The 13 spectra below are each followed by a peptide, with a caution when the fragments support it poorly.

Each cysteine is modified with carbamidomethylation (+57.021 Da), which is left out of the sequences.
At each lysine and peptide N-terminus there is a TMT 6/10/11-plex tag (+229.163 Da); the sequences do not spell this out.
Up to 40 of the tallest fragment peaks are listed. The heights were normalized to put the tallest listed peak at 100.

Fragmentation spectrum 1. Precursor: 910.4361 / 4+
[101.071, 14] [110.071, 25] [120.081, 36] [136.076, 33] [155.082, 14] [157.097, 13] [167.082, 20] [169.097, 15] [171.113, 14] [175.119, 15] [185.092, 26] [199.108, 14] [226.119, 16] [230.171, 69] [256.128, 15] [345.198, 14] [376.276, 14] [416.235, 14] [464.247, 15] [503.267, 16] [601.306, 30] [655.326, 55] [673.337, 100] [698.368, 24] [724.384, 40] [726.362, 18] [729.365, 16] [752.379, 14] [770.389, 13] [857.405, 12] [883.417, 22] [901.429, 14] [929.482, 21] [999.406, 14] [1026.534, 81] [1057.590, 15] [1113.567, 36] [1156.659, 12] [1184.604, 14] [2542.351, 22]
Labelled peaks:
175.12 → y1
464.25 → y4
601.31 → y5
729.37 → y6
929.48 → y8
1026.53 → y9
1113.57 → y10
1184.60 → y11
345.20 → b1
416.24 → b2
503.27 → b3
999.41 → b7
2542.35 → y22-H3PO4
673.34 → b5-H3PO4
770.39 → b6-H3PO4
901.43 → b7-H3PO4
157.10 → internal-SP-CO
167.08 → internal-SP-H2O
171.11 → internal-PT-CO
185.09 → internal-SP
199.11 → internal-PT
256.13 → internal-PTG
101.07 → Imm-Q
110.07 → Imm-H
120.08 → Imm-F
230.17 → intact tag
Candidates, best first:
* DASTS(+79.97)PMPTGS(+79.97)LKDFVTTASPSLQHTTSR | 20%
* DASTS(+79.97)PMPTGSLKDFVTT(+79.97)ASPSLQHTTSR | 15%
* DASTS(+79.97)PMPTGSLKDFVT(+79.97)TASPSLQHTTSR | 15%
* DASTS(+79.97)PMPT(+79.97)GSLKDFVTTASPSLQHTTSR | 15%
Same sequence; the site is what is uncertain.

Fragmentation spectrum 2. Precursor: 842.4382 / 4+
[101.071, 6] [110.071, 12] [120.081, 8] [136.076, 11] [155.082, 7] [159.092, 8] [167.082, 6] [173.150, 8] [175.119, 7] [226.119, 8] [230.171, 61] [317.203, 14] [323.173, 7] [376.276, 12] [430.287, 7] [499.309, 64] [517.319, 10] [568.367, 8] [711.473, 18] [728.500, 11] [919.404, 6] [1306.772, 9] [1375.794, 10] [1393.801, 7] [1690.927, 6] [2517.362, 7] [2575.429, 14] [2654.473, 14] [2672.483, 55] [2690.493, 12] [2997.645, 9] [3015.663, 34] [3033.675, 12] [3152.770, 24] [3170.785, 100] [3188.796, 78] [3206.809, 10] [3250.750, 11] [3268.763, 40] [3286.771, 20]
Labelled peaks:
376.28 → y1
728.50 → y4
1306.77 → y9
1393.80 → y10
317.20 → b1
430.29 → b2
711.47 → y4-NH3
1375.79 → y10-H2O
1690.93 → y13-H3PO4
2575.43 → y19-H3PO4
2672.48 → y20-H3PO4
499.31 → b3-H3PO4
323.17 → internal-PPQ
101.07 → Imm-Q
136.08 → Imm-Y
230.17 → intact tag
Candidates, best first:
* SLS(+79.97)PPQSQSKLS(+79.97)DSYSNTLPVRK | 20%
* SLS(+79.97)PPQSQSKLSDS(+79.97)YSNTLPVRK | 15%
* SLSPPQS(+79.97)QSKLS(+79.97)DSYSNTLPVRK | 10%
* SLS(+79.97)PPQS(+79.97)QSKLSDSYSNTLPVRK | 10%
Same sequence; the site is what is uncertain.

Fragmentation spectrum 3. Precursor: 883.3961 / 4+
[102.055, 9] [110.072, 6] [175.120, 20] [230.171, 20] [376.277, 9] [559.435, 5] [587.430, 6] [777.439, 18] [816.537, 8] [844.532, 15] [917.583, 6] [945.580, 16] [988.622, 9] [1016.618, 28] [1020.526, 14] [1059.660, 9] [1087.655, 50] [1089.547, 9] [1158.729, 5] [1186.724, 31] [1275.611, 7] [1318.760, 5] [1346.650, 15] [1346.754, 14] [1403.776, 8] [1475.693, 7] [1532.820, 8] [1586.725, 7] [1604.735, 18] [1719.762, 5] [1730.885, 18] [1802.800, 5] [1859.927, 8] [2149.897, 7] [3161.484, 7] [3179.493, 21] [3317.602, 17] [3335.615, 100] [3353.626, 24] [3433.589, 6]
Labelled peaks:
175.12 → y1
777.44 → y6
1020.53 → y9
587.43 → b1
844.53 → b3
945.58 → b4
1016.62 → b5
1087.66 → b6
1186.72 → b7
1346.75 → b8
1403.78 → b9
1532.82 → b10
1089.55 → y10-H3PO4
1275.61 → y12-H3PO4
1346.65 → y13-H3PO4
1475.69 → y14-H3PO4
1604.74 → y15-H3PO4
1719.76 → y16-H3PO4
1730.89 → b12-H3PO4
1859.93 → b13-H3PO4
559.44 → a1
816.54 → a3
917.58 → a4
988.62 → a5
1059.66 → a6
1158.73 → a7
1318.76 → a8
102.06 → Imm-E
230.17 → intact tag
Candidates, best first:
* KQETAAVCGET(+79.97)DEEAGES(+79.97)GGEGIFRER | 99%
Matched intensity: 65% | Species: Homo sapiens

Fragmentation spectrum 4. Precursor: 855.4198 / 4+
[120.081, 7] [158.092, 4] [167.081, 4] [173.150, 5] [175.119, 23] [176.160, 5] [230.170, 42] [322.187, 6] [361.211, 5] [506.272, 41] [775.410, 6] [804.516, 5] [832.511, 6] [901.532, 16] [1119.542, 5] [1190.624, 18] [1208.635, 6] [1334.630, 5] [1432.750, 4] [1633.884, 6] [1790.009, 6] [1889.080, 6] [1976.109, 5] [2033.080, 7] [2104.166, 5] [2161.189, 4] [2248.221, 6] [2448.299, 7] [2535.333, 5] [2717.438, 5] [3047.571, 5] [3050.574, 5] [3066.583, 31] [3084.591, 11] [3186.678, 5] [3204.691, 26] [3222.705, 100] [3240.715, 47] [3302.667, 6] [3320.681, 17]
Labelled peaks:
175.12 → y1
322.19 → y2
506.27 → y4
361.21 → b1
832.51 → b3
158.09 → y1-NH3
775.41 → y7-H3PO4
1119.54 → y11-H3PO4
1334.63 → y13-H3PO4
2033.08 → y17-H3PO4
901.53 → b4-H3PO4
1190.62 → b7-H3PO4
1432.75 → b9-H3PO4
1790.01 → b10-H3PO4
1889.08 → b11-H3PO4
1976.11 → b12-H3PO4
2104.17 → b13-H3PO4
2161.19 → b14-H3PO4
2248.22 → b15-H3PO4
2448.30 → b17-H3PO4
2535.33 → b18-H3PO4
804.52 → a3
120.08 → Imm-F
230.17 → intact tag
Candidates, best first:
* MNKS(+79.97)SSDLEKVSQGSAESLS(+79.97)PSFR | 40%
* MNKSSS(+79.97)DLEKVSQGSAESLS(+79.97)PSFR | 25%
* MNKSS(+79.97)SDLEKVSQGSAESLS(+79.97)PSFR | 20%
* MNKS(+79.97)SSDLEKVSQGSAES(+79.97)LSPSFR | 5%
Same sequence; the site is what is uncertain.
Species: Homo sapiens

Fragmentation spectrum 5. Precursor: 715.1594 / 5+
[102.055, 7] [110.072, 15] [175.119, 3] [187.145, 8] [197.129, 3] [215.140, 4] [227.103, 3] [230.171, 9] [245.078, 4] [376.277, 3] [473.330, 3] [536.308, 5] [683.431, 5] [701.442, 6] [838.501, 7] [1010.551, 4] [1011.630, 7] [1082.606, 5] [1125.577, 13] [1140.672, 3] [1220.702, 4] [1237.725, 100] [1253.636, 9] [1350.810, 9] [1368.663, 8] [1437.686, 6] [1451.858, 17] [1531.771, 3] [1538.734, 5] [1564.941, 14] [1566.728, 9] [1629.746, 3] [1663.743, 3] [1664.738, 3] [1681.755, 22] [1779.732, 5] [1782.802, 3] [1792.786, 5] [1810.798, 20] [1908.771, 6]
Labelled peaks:
175.12 → y1
1011.63 → y7
1140.67 → y8
1237.73 → y9
1350.81 → y10
1451.86 → y11
1564.94 → y12
701.44 → b5
838.50 → b6
1010.55 → b8
1125.58 → b9
1253.64 → b10
1368.66 → b11
1779.73 → b14
1908.77 → b15
1220.70 → y9-NH3
683.43 → b5-H2O
1437.69 → b12-H3PO4
1566.73 → b13-H3PO4
1681.76 → b14-H3PO4
1810.80 → b15-H3PO4
473.33 → a3
187.15 → internal-LT-CO
197.13 → internal-LT-H2O
215.14 → internal-LT
227.10 → internal-PE
245.08 → internal-ED
102.06 → Imm-E
110.07 → Imm-H
230.17 → intact tag
Candidates, best first:
* ALSSLHGDDQDS(+79.97)EDEVLTIPEVKVHSGR | 99%
Matched intensity: 90% | Species: Homo sapiens

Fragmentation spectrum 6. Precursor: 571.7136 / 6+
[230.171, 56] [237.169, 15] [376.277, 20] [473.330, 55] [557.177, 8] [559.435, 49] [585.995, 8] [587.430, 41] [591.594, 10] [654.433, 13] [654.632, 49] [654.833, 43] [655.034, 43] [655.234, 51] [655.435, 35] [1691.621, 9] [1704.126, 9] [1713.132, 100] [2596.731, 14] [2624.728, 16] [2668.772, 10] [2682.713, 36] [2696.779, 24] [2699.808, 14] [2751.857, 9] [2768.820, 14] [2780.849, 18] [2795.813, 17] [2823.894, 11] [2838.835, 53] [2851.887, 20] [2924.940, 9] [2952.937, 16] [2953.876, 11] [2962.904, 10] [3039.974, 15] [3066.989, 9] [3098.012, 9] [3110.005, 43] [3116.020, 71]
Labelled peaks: none made
Candidates, best first: unassigned

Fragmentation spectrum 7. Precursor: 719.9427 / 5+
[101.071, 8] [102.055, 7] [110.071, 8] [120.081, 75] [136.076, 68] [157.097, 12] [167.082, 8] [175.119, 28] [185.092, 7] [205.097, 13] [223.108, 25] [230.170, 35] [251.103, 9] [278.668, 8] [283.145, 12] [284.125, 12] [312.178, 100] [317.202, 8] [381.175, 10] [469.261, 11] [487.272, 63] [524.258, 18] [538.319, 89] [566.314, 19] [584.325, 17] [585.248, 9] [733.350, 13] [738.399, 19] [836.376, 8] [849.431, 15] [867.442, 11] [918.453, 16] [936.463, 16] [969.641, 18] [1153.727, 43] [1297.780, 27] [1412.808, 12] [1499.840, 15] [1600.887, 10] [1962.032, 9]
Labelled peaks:
175.12 → y1
312.18 → y2
524.26 → y4
317.20 → b1
585.25 → b3
836.38 → b6
487.27 → b3-H3PO4
584.33 → b4-H3PO4
738.40 → b6-H3PO4
867.44 → b7-H3PO4
157.10 → internal-GV
205.10 → internal-FG
223.11 → internal-SY-CO
251.10 → internal-SY
284.13 → internal-PGE
381.18 → internal-PPGE
101.07 → Imm-Q
102.06 → Imm-E
110.07 → Imm-H
120.08 → Imm-F
136.08 → Imm-Y
230.17 → intact tag
Candidates, best first:
* SST(+79.97)PPGESYFGVSSLQLKGQSQTS(+79.97)PDHR | 35%
* SS(+79.97)TPPGESYFGVSSLQLKGQSQTS(+79.97)PDHR | 10%
* SST(+79.97)PPGESYFGVSSLQLKGQS(+79.97)QTSPDHR | 10%
* SST(+79.97)PPGESYFGVSSLQLKGQSQT(+79.97)SPDHR | 5%
Same sequence; the site is what is uncertain.

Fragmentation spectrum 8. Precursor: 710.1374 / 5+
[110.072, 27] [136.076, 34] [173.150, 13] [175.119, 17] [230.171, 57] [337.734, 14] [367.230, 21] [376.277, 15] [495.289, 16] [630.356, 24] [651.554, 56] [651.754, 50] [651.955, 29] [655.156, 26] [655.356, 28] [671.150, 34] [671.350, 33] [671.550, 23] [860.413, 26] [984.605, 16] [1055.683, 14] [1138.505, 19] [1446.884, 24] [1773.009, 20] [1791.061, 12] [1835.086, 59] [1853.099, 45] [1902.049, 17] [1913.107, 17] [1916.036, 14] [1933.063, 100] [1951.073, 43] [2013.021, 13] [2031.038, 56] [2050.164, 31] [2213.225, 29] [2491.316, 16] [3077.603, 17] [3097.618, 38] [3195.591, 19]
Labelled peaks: none made
Candidates, best first: no peptide assigned

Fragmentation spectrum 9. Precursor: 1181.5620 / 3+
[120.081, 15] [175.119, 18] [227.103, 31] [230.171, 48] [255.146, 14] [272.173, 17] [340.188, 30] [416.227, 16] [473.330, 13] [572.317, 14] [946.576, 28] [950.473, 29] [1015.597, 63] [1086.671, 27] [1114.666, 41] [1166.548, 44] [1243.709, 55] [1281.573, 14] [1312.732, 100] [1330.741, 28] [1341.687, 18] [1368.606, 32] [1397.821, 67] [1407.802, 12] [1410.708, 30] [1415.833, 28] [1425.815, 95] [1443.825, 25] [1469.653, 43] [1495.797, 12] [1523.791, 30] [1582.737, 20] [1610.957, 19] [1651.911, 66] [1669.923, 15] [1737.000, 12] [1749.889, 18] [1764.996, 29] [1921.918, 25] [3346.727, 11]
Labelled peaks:
175.12 → y1
272.17 → y2
416.23 → y4
572.32 → y6
950.47 → y10
1166.55 → y12
1281.57 → y13
1368.61 → y14
1469.65 → y15
1582.74 → y16
1921.92 → y19
946.58 → b5
1341.69 → b8
255.15 → y2-NH3
1015.60 → b6-H3PO4
1114.67 → b7-H3PO4
1243.71 → b8-H3PO4
1410.71 → b9-H3PO4
1523.79 → b10-H3PO4
1749.89 → b12-H3PO4
227.10 → internal-PE
340.19 → internal-LPE
230.17 → intact tag
Candidates, best first:
* SGKTNS(+79.97)VES(+79.97)LPELLTSDSEGSYAGVGSPR | 85%
* S(+79.97)GKTNSVES(+79.97)LPELLTSDSEGSYAGVGSPR | 5%
Same sequence; the site is what is uncertain.
Matched intensity: 54% | Species: Homo sapiens

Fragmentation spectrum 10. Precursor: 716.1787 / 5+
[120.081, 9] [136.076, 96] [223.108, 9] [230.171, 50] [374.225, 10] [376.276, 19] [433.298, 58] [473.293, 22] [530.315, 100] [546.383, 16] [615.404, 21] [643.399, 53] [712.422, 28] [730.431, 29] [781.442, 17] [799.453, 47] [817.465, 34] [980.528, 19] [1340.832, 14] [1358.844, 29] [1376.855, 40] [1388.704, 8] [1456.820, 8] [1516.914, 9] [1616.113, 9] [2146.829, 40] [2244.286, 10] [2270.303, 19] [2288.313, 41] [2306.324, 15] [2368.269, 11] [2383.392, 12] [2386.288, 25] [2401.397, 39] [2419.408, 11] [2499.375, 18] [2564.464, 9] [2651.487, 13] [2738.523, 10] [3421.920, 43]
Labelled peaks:
376.28 → y1
433.30 → y2
546.38 → y3
1456.82 → y9
374.23 → b2
473.29 → b3
530.32 → b4
643.40 → b5
730.43 → b6
817.47 → b7
980.53 → b8
615.40 → y4-H3PO4
1358.84 → y9-H3PO4
1516.91 → y11-H3PO4
2386.29 → y16-H3PO4
2499.38 → y17-H3PO4
712.42 → b6-H2O
799.45 → b7-H2O
136.08 → Imm-Y
230.17 → intact tag
Candidates, best first:
* SGVGLSSYLS(+79.97)TEKDASPKTSTS(+79.97)LGK | 40%
* SGVGLSSYLST(+79.97)EKDASPKTSTS(+79.97)LGK | 30%
* SGVGLSSYLSTEKDAS(+79.97)PKTSTS(+79.97)LGK | 15%
Same sequence; the site is what is uncertain.
Species: Homo sapiens

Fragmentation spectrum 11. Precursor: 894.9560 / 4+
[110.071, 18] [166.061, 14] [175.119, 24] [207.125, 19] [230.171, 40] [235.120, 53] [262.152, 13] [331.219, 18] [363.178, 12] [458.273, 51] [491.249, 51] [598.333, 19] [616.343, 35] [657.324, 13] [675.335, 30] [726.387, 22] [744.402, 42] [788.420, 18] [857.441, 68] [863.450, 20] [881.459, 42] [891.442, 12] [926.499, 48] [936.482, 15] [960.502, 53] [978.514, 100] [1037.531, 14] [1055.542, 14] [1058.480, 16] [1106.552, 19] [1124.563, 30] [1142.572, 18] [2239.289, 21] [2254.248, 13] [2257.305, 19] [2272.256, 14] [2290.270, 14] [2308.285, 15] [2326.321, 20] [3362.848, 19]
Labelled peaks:
175.12 → y1
262.15 → y2
458.27 → y4
616.34 → y6
744.40 → y7
881.46 → y8
978.51 → y9
331.22 → b1
491.25 → b2
675.34 → b4
788.42 → b5
598.33 → y6-H2O
726.39 → y7-H2O
863.45 → y8-H2O
960.50 → y9-H2O
2239.29 → y19-H3PO4
2326.32 → y20-H3PO4
657.32 → b4-H2O
857.44 → b6-H3PO4
1055.54 → b8-H3PO4
1142.57 → b9-H3PO4
207.13 → internal-PH-CO
235.12 → internal-PH
363.18 → internal-PHQ
110.07 → Imm-H
230.17 → intact tag
Candidates, best first:
* TCPSLS(+79.97)PTSPLNNKGILS(+79.97)LPHQASPVSR | 65%
* TCPSLS(+79.97)PTSPLNNKGILSLPHQAS(+79.97)PVSR | 25%
* TCPSLS(+79.97)PTS(+79.97)PLNNKGILSLPHQASPVSR | 5%
Same sequence; the site is what is uncertain.
Species: Homo sapiens

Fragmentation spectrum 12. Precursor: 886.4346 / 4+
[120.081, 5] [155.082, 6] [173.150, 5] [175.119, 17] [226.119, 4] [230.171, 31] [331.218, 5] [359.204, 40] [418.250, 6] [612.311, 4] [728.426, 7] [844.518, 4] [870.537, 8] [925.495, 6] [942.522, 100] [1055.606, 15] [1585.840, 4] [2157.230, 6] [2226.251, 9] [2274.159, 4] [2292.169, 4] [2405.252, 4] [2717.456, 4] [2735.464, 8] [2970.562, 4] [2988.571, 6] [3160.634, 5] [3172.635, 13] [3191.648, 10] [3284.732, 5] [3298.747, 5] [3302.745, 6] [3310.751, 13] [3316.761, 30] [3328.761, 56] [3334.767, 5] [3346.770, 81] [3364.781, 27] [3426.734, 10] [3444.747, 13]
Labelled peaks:
175.12 → y1
359.20 → y3
331.22 → b1
418.25 → b2
728.43 → b5
942.52 → b7
1055.61 → b8
1585.84 → b14
2157.23 → b17
612.31 → y6-H3PO4
925.50 → b7-NH3
2226.25 → b18-H2O
2735.46 → b23-H3PO4
120.08 → Imm-F
230.17 → intact tag
Candidates, best first:
* TSPGRVDLPGSSTTLTKSFTSSS(+79.97)PSS(+79.97)PSR | 25%
* TSPGRVDLPGSSTTLTKS(+79.97)FTSSSPSS(+79.97)PSR | 20%
* TSPGRVDLPGSSTTLTKSFTS(+79.97)SSPSS(+79.97)PSR | 5%
* TSPGRVDLPGSSTTLTKSFTSS(+79.97)SPSS(+79.97)PSR | 5%
Same sequence; the site is what is uncertain.

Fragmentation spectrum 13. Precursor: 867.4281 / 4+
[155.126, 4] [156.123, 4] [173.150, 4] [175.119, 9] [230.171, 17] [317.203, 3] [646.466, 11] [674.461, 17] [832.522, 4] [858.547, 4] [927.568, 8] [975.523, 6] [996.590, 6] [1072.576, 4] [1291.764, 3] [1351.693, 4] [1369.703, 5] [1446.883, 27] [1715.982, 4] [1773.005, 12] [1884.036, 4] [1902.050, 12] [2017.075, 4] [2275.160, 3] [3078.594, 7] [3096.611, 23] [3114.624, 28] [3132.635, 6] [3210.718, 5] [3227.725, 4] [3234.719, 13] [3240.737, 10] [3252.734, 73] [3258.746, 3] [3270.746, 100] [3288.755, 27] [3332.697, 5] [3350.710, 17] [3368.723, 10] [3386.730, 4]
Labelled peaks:
175.12 → y1
832.52 → y5
1446.88 → y8
1715.98 → y11
1773.01 → y12
1902.05 → y13
2017.08 → y14
2275.16 → y16
317.20 → b1
674.46 → b2
858.55 → b4
1884.04 → y13-H2O
927.57 → b5-H3PO4
646.47 → a2
230.17 → intact tag
Candidates, best first:
* SKPSS(+79.97)S(+79.97)EEDEGPGDKQEKATQR | 95%
Matched intensity: 27% | Species: Homo sapiens

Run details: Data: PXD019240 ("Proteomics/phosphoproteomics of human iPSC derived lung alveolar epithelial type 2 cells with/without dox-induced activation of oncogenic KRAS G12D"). Sample species: Homo sapiens. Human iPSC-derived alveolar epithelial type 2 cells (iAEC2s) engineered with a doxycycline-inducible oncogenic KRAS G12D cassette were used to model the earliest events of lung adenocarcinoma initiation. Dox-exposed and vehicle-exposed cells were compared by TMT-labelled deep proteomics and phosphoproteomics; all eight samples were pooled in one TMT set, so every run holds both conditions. enzyme=trypsin. Recorded on Q Exactive HF-X. Processing: isotope clusters collapsed and converted to charge 1; other peaks left as measured.